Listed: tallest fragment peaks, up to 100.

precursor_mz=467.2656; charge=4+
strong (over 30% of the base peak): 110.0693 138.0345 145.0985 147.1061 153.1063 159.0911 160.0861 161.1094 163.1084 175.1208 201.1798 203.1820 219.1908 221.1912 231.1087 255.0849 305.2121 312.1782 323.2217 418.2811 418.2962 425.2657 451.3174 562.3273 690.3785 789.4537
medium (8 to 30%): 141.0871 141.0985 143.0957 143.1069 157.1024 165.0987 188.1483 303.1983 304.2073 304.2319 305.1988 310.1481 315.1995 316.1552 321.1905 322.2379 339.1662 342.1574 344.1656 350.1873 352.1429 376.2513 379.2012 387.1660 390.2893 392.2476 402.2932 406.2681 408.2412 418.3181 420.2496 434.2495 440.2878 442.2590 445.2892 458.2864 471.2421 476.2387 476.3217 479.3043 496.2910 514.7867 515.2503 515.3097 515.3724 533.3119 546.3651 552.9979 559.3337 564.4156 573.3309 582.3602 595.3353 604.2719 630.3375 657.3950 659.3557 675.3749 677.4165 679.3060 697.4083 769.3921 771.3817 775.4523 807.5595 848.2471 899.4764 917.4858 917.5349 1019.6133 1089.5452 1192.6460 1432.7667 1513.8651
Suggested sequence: (itraq8)-LQQFQQVQHLHR (prob. 99%)
Modifications: an iTRAQ 8-plex tag on the N-terminus; Theoretical neutral mass: 1865.0327 Da; Error: +0.3 ppm; Bonds covered: 9 of 11; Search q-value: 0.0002; Measured neutral mass: 1865.033 Da; Stretches of unproven order: F4-Q6
Peak labels: 110.0693 = H immonium | 175.1208 = y1 | 312.1782 = y2 | 408.2412 = y3-17 | 418.2962 = b1 | 425.2657 = y3 | 514.7867 = y8-17^2 | 546.3651 = b2 | 562.3273 = y4 | 657.3950 = b3-17 | 690.3785 = y5 | 789.4537 = y6 | 1192.6460 = y9

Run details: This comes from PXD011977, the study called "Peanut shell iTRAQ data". The sample was taken from Arachis hypogaea. Conditions of this sample: run type: fraction series; material: shell; extract: high-pH reversed-phase peptide fraction; itraq channels: mixed treatment conditions. The proteins underwent trypsin digestion. The instrument used was TripleTOF 5600.